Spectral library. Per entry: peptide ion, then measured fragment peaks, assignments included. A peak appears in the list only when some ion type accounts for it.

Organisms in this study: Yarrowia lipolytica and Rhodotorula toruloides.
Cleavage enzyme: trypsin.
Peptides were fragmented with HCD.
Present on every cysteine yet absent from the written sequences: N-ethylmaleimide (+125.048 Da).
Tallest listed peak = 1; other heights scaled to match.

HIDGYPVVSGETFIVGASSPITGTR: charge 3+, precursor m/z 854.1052
- 120.0799 [0.20] imm F
- 136.0761 [0.02] imm Y
- 197.1287 [0.03] PV internal
- 274.0998 [0.03] SGE internal
- 333.1840 [0.04] y3
- 375.1510 [0.03] SGET internal
- 434.2371 [0.04] y4
- 577.7754 [0.11] b11²⁺
- 586.2598 [0.17] b5
- 619.2921 [0.18] b12-H2O²⁺
- 628.2995 [0.17] b12²⁺
- 644.3713 [0.27] y6
- 692.8286 [0.37] b13-H2O²⁺
- 701.8331 [0.05] b13²⁺
- 731.4032 [0.30] y7
- 758.3768 [0.14] b14²⁺
- 782.3830 [0.18] b7
- 818.4331 [0.40] y8
- 881.4493 [0.35] b8
- 889.4722 [0.25] y9
- 928.4781 [0.07] y10-H2O
- 946.4925 [1.00] y10
- 968.4738 [0.07] b9
- 1045.5587 [0.53] y11
- 1154.5397 [0.11] b11
- 1158.6466 [0.15] y12
- 1237.5809 [0.23] b12-H2O
- 1255.5906 [0.12] b12
- 1305.7185 [0.05] y13
- 1384.6522 [0.06] b13-H2O
- 1402.6562 [0.30] b13
- 1515.7369 [0.15] b14
Chance of being right: 99%

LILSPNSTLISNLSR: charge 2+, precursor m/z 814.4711
- 173.1284 [0.02] LS-CO internal
- 175.1187 [0.04] y1
- 184.1071 [0.01] PN-CO internal
- 185.0918 [0.01] SP internal
- 199.1803 [0.35] a2
- 201.1232 [0.09] LS internal
- 212.1023 [0.04] PN internal
- 227.1753 [0.39] b2
- 262.1514 [0.03] y2
- 296.1965 [0.03] ILS-H2O internal
- 299.1359 [0.03] SPN internal
- 314.2084 [0.04] ILS internal
- 340.2595 [0.12] b3
- 375.2331 [0.02] y3
- 399.2981 [0.02] a4
- 409.2816 [0.03] b4-H2O
- 427.2918 [0.10] b4
- 489.2786 [0.04] y4
- 576.3109 [0.17] y5
- 592.3273 [0.03] y11-H2O²⁺
- 592.8195 [0.06] y11-NH3²⁺
- 601.3315 [0.45] y11²⁺
- 635.8489 [0.02] y12-H2O²⁺
- 636.3351 [0.02] y12-NH3²⁺
- 644.8478 [0.14] y12²⁺
- 671.3879 [0.02] y6-H2O
- 689.3949 [0.17] y6
- 692.3865 [0.05] y13-H2O²⁺
- 701.3857 [0.03] y13²⁺
- 757.9268 [0.01] y14²⁺
- 802.4736 [0.12] y7
- 805.4711 [0.04] precursor-H2O²⁺
- 808.4435 [0.04] b8-H2O
- 826.4631 [0.02] b8
- 903.5244 [0.09] y8
- 939.5450 [0.02] b9
- 990.5563 [0.12] y9
- 1104.6002 [0.10] y10
- 1183.6384 [0.02] y11-H2O
- 1184.6298 [0.03] y11-NH3
- 1201.6512 [1.00] y11
- 1288.6848 [0.43] y12
- 1383.7554 [0.03] y13-H2O
- 1401.7656 [0.31] y13
Chance of being right: 99%

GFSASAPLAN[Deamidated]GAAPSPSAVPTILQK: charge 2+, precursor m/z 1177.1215
- 211.1431 [0.04] PL internal
- 257.1593 [0.04] y2-H2O
- 258.1431 [0.04] y2-NH3
- 275.1701 [0.06] y2
- 282.1801 [0.07] APL internal
- 312.1903 [0.03] PTI internal
- 345.1551 [0.05] b4-H2O
- 388.2544 [0.14] y3
- 397.2079 [0.08] PLAN[Deamidated] internal
- 432.1858 [0.04] b5-H2O
- 454.2284 [0.04] PLAN[Deamidated]G internal
- 493.2414 [0.05] a6
- 501.3390 [0.04] y4
- 503.2237 [0.14] b6-H2O
- 521.2355 [0.11] b6
- 525.2645 [0.07] PLAN[Deamidated]GA internal
- 539.2810 [0.05] PSPSAV internal
- 553.3335 [0.05] PTILQ internal
- 699.4389 [0.98] y6
- 713.3608 [0.06] b8-H2O
- 731.3713 [0.06] b8
- 774.4150 [0.03] a9
- 784.3979 [0.10] b9-H2O
- 798.5067 [0.10] y7
- 802.4085 [0.09] b9
- 811.9406 [0.07] y17²⁺
- 869.5408 [0.04] y8
- 908.0022 [0.07] y19-H2O²⁺
- 917.0082 [0.81] y19²⁺
- 952.5251 [0.14] y20²⁺
- 1027.4828 [0.04] b12-H2O
- 1045.4913 [0.06] b12
- 1053.6277 [0.27] y10
- 1098.5193 [0.08] b13-H2O
- 1116.5339 [0.15] b13
- 1140.6619 [0.04] y11
- 1237.7133 [1.00] y12
- 1300.6127 [0.03] b15
- 1308.7489 [0.31] y13
- 1379.7871 [0.12] y14
- 1436.8080 [0.24] y15
- 1533.8285 [0.03] y16-H2O
- 1551.8354 [0.49] y16
- 1622.8729 [0.17] y17
- 1636.7964 [0.04] b19-H2O
- 1654.8108 [0.10] b19
- 1735.9597 [0.03] y18
- 1815.0054 [0.03] y19-H2O
- 1833.0088 [0.38] y19
Chance of being right: 99%